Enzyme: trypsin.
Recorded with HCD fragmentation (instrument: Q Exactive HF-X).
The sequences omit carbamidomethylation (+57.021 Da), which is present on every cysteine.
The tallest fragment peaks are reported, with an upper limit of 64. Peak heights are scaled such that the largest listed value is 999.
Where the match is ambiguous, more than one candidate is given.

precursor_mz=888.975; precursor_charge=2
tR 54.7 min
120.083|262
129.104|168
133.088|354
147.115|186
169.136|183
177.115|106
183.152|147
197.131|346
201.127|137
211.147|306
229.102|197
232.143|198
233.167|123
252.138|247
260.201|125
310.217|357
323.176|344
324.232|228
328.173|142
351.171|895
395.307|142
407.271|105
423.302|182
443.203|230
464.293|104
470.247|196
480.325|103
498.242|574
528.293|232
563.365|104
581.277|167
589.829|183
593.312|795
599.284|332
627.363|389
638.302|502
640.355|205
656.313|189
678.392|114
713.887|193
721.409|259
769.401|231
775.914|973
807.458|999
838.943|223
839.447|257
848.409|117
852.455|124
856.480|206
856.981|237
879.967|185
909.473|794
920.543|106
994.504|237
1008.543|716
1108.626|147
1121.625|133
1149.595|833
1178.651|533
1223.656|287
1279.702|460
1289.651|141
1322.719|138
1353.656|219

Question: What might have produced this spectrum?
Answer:
#1 (-17.03)-QPAAFTGIVGMKPTYGR	confident

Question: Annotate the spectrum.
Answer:
y_2 232.143
y_5 593.312
y_6 721.409
y_7 852.455
y_8 909.473
y_9 1008.543
y_10 1121.625
y_11 1178.651
y_11++ 589.829
y_12 1279.702
y_12++ 640.355
y_13++ 713.887
b_4 351.171
b_5 498.242
b_7 656.313
b_8 769.401
y_15-H2O++ 775.914
b_6-H2O 581.277
b_7-H2O 638.302
a_3 252.138
a_4 323.176
a_5 470.247
prec-H2O++ 879.967
immonium F 120.083

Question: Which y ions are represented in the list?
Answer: y2, y5, y6, y7, y8, y9, y10, y11, y12 and y13.